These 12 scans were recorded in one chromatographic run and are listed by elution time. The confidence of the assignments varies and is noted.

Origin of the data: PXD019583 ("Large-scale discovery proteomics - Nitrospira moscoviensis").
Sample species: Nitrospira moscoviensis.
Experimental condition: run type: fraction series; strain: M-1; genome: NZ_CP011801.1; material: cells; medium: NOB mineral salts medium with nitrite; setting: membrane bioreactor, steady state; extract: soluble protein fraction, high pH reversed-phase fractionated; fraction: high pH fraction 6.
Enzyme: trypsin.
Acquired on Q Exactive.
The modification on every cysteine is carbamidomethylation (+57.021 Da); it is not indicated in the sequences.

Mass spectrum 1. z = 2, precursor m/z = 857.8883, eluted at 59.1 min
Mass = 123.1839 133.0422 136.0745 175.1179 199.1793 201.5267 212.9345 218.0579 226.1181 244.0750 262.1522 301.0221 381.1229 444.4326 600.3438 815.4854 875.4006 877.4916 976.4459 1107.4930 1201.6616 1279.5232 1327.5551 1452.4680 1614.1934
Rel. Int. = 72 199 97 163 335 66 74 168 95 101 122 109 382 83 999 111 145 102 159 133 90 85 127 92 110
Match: LICGYMTCDPQLSR at M+1 0.99
Ions assigned: [(133.04, "immonium C(cam)"), (136.07, "immonium Y"), (175.12, "y1"), (199.18, "a2"), (218.06, "CG internal"), (226.12, "PQ internal"), (262.15, "y2"), (381.12, "CGY internal"), (600.34, "y5"), (875.40, "y7"), (976.45, "y8"), (1107.49, "y9")]

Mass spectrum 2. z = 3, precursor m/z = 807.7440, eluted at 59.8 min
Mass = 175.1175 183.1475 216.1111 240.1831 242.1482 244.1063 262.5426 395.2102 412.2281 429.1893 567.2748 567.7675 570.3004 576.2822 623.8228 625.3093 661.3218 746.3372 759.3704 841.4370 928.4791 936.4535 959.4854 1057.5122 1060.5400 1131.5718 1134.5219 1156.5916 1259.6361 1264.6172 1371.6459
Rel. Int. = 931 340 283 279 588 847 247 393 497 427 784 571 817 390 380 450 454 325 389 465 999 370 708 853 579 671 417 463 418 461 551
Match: LM[+15.9949]NLHPDVQSLVESGTISAGHAK at M+1 0.90
Ions assigned: [(395.21, "y4-NH3"), (412.23, "y4"), (567.27, "b10-H2O^2+"), (567.77, "b10-NH3^2+"), (570.30, "y6"), (576.28, "b10^2+"), (623.82, "b11-H2O^2+"), (625.31, "b5"), (841.44, "y9"), (928.48, "y10"), (936.45, "b8"), (1057.51, "y11"), (1134.52, "b10-NH3"), (1156.59, "y12"), (1264.62, "b11")]

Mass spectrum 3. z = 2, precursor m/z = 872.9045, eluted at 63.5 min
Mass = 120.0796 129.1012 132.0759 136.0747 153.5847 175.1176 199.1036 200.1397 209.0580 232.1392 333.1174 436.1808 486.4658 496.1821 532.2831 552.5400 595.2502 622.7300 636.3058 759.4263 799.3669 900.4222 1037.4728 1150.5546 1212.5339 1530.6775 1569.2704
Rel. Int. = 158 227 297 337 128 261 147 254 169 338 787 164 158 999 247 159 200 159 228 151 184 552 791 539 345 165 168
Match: NW[+31.9898]YVIHTYAGFEGR 0.90
Ions assigned: [(120.08, "immonium F"), (136.07, "immonium Y"), (175.12, "y1"), (232.14, "y2"), (333.12, "b2"), (496.18, "b3"), (595.25, "b4"), (636.31, "y6"), (799.37, "y7"), (900.42, "y8"), (1037.47, "y9"), (1150.55, "y10")]

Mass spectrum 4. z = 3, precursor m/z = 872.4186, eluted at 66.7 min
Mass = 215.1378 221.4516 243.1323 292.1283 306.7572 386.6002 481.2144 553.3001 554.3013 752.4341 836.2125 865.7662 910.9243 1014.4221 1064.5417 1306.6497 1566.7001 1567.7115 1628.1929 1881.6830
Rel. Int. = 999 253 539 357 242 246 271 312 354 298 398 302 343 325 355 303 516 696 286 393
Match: IEGSEYQLKPMNCPYHIMIYK at M+1 0.30 or IEGSEYQLKPMN[+0.9840]CPYHIMIYK 0.30
Ions assigned (top candidate): [(215.14, "a2"), (243.13, "b2"), (554.30, "y4"), (1064.54, "y8"), (1566.70, "y12"), (1567.71, "y12 iso1")]

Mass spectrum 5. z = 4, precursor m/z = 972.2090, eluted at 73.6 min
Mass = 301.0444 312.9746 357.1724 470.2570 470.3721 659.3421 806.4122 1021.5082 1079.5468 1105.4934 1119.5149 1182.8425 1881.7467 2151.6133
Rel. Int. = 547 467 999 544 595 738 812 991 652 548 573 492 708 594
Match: DGALLINEIAPRPHNSGHYTLDACSCSQFEQQVR at M+2 0.50
Ions assigned: [(357.17, "b4"), (470.26, "b5"), (659.34, "y5"), (806.41, "y6"), (1021.51, "y8")]

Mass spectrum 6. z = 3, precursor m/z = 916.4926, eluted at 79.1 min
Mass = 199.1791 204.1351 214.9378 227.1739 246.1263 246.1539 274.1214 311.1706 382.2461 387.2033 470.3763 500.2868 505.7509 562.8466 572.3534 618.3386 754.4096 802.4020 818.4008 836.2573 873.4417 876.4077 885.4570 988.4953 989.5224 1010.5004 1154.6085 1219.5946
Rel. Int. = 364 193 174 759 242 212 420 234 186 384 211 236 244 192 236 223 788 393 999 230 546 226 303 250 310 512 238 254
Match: AKLDEVLKEQ[+0.9840]VIQLQHADDANVLR at M+1 0.25 or AKLDEVLKEQVIQ[+0.9840]LQHADDANVLR at M+1 0.20 or AKLDEVLKEQVIQLQ[+0.9840]HADDANVLR at M+1 0.15
Ions assigned (top candidate): [(505.75, "y9^2+"), (572.35, "y5"), (802.40, "y7"), (873.44, "y8"), (989.52, "y17^2+"), (1010.50, "y9")]

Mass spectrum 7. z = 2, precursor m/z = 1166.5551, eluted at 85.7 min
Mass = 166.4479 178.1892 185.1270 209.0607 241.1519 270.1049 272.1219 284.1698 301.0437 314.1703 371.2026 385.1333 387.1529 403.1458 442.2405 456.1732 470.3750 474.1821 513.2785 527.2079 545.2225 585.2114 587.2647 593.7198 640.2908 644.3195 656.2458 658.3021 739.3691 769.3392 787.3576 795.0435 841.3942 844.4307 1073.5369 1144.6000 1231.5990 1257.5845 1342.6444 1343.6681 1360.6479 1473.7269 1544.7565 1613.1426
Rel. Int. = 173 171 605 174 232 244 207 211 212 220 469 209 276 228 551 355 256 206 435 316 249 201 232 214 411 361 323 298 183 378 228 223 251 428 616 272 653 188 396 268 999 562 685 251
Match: ALEGTDAEAIESATQSLMAASHK at M+1 0.99
Ions assigned: [(185.13, "b2"), (272.12, "AEA internal"), (284.17, "y2"), (314.17, "b3"), (371.20, "y3"), (387.15, "DAEA internal"), (403.15, "EGTD internal"), (442.24, "y4"), (513.28, "y5"), (587.26, "b6"), (640.29, "b7-H2O"), (644.32, "y6"), (658.30, "b7"), (769.34, "b8-H2O"), (787.36, "b8"), (844.43, "y8"), (1073.54, "y10"), (1231.60, "y12"), (1342.64, "y13-H2O"), (1360.65, "y13"), (1473.73, "y14"), (1544.76, "y15")]

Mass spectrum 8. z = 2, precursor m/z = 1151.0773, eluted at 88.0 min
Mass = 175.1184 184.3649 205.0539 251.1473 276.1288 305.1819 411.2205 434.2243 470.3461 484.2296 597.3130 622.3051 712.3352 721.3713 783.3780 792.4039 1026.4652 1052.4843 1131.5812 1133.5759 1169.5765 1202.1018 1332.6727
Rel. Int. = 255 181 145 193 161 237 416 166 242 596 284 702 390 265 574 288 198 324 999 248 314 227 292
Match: AFQHLDAWTVPLEAVTSETGK at M+1 0.99
Ions assigned: [(305.18, "y3"), (411.22, "PLEA internal"), (434.22, "y4"), (484.23, "b4"), (597.31, "b5"), (622.31, "y6"), (712.34, "b6"), (721.37, "y7"), (783.38, "b7"), (792.40, "y8"), (1052.48, "b9-H2O"), (1131.58, "y11"), (1169.58, "b10")]

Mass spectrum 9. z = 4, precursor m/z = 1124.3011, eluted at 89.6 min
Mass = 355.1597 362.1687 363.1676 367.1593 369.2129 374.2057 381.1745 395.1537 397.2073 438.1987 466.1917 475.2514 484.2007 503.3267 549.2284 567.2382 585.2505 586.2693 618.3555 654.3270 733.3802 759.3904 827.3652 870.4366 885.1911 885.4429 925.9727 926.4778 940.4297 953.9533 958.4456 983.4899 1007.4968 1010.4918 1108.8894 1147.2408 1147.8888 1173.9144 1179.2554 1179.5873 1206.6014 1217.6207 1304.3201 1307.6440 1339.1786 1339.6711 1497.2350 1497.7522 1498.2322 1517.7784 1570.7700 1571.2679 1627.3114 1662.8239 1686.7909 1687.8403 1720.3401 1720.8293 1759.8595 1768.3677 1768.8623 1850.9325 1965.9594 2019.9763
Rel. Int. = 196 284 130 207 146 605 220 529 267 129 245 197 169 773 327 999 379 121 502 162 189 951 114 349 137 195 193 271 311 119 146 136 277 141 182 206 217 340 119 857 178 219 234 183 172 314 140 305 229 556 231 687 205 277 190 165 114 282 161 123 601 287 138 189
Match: EGPEATPYLPN[+0.9840]AIFTTNPFVRPDDYGIPITAQHHDDKTVR 0.25 or EGPEATPYLPNAIFTTNPFVR[+0.9840]PDDYGIPITAQHHDDKTVR 0.10
Ions assigned (top candidate): [(355.16, "GPEA internal"), (362.17, "TPY internal"), (374.21, "PYL internal"), (395.15, "b4-H2O"), (397.21, "LPN[+0.9840]A internal"), (466.19, "b5-H2O"), (475.25, "TPYL internal"), (484.20, "b5"), (503.33, "y4"), (567.24, "b6-H2O"), (585.25, "b6"), (618.36, "y5"), (654.33, "y11^2+"), (733.38, "y6"), (759.39, "y13^2+"), (827.37, "b8-H2O"), (870.44, "y7"), (925.97, "y16^2+"), (926.48, "y16^2+ iso1"), (940.43, "b9-H2O"), (958.45, "b9"), (983.49, "y17^2+"), (1007.50, "y8"), (1108.89, "y29^3+"), (1147.24, "y30^3+"), (1179.59, "y31^3+"), (1206.60, "y10"), (1307.64, "y11"), (1339.18, "y23^2+"), (1339.67, "y23^2+ iso1"), (1497.24, "y26^2+"), (1517.78, "y13"), (1570.77, "y27^2+"), (1571.27, "y27^2+ iso1"), (1627.31, "y28^2+"), (1662.82, "y29^2+"), (1686.79, "b16-NH3"), (1720.34, "y30^2+"), (1720.83, "y30^2+ iso1"), (1759.86, "y31-H2O^2+"), (1768.86, "y31^2+"), (1850.93, "y16"), (1965.96, "y17")]

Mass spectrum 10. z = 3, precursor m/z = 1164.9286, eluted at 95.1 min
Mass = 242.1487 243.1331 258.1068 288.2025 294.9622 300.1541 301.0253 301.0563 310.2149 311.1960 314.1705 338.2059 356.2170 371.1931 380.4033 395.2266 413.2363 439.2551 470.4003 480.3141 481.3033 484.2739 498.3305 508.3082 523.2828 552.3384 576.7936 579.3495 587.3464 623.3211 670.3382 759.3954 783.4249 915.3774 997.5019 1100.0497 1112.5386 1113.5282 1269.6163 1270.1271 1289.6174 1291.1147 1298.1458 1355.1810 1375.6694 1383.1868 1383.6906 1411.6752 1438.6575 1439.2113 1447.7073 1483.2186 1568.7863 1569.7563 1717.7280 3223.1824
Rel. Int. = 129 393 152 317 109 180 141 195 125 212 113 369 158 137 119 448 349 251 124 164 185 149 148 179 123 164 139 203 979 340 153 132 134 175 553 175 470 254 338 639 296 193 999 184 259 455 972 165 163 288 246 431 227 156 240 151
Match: ELLGLAEGIGPDGALLVRPSSAFDDTHGDAVEIR at M+2 0.90
Ions assigned: [(242.15, "GLA internal"), (243.13, "b2"), (258.11, "AEG internal"), (288.20, "y2"), (300.15, "EGI internal"), (314.17, "LAE internal"), (338.21, "b3-H2O"), (356.22, "b3"), (371.19, "y7-H2O^2+"), (395.23, "b4-H2O"), (413.24, "b4"), (508.31, "b5-H2O"), (579.35, "b6-H2O"), (587.35, "y5"), (759.40, "y7"), (783.42, "b8"), (997.50, "y9"), (1112.54, "y10"), (1269.62, "y24^2+"), (1270.13, "y24^2+ iso1"), (1289.62, "y25-NH3^2+"), (1298.15, "b26^2+"), (1383.19, "y27^2+"), (1383.69, "y27^2+ iso1"), (1439.21, "y28-NH3^2+"), (1447.71, "y28^2+"), (1483.22, "y29^2+")]

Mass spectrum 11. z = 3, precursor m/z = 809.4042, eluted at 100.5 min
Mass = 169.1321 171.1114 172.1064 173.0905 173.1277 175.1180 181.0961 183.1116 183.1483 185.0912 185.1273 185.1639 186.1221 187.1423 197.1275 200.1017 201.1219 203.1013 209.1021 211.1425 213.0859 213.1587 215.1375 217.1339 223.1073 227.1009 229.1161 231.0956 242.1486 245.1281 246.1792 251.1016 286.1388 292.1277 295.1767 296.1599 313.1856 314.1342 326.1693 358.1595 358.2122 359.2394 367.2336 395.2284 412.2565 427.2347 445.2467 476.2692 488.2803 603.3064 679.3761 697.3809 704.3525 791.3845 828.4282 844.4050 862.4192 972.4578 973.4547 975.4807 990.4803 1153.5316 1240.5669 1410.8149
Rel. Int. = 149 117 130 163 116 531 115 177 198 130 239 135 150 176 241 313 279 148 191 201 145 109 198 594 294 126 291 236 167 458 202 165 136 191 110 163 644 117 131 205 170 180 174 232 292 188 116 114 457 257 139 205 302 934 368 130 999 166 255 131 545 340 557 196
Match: QALVIGDMPFLSYQASTDEALR at M+1 0.99
Ions assigned: [(171.11, "IG internal"), (172.11, "a2"), (173.13, "LS-CO internal"), (175.12, "y1"), (183.11, "LS-H2O internal"), (185.13, "AL internal"), (185.16, "LV-CO internal"), (200.10, "b2"), (201.12, "LS internal"), (213.16, "LV internal"), (217.13, "PF-CO internal"), (223.11, "SY-CO internal"), (245.13, "PF internal"), (251.10, "SY internal"), (286.14, "IGD internal"), (292.13, "YQ internal"), (295.18, "b3-H2O"), (296.16, "b3-NH3"), (313.19, "b3"), (358.21, "PFL internal"), (359.24, "y3"), (395.23, "b4-NH3"), (412.26, "b4"), (488.28, "y4"), (603.31, "y5"), (679.38, "b7-H2O"), (697.38, "b7"), (704.35, "y6"), (791.38, "y7"), (828.43, "b8"), (844.41, "y8-H2O"), (862.42, "y8"), (973.45, "y9-NH3"), (990.48, "y9"), (1153.53, "y10"), (1240.57, "y11")]

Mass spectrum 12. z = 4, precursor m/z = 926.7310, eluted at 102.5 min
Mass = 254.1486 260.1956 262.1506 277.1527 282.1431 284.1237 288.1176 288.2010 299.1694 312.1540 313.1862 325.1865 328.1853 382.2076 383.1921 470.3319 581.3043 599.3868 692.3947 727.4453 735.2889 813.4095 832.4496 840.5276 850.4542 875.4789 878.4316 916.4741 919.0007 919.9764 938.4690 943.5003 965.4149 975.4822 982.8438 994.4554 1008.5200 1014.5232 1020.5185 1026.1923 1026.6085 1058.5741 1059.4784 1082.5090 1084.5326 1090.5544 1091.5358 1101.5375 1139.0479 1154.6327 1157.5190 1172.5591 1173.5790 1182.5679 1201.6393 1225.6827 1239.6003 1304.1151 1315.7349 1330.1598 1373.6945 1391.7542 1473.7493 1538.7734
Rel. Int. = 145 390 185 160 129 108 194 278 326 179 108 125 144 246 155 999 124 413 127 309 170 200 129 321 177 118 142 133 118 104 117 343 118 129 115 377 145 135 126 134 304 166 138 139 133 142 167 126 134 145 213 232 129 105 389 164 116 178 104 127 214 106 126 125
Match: NLADTLESLSGAGEVRPAEQVNHIYEYYLPILK at M+1 0.75
Ions assigned: [(260.20, "y2"), (282.14, "b3-NH3"), (288.12, "ADT internal"), (299.17, "b3"), (470.33, "y4"), (982.84, "y26^3+"), (1101.54, "b11"), (1172.56, "b12"), (1201.64, "y9"), (1373.69, "y24^2+"), (1473.75, "y26^2+")]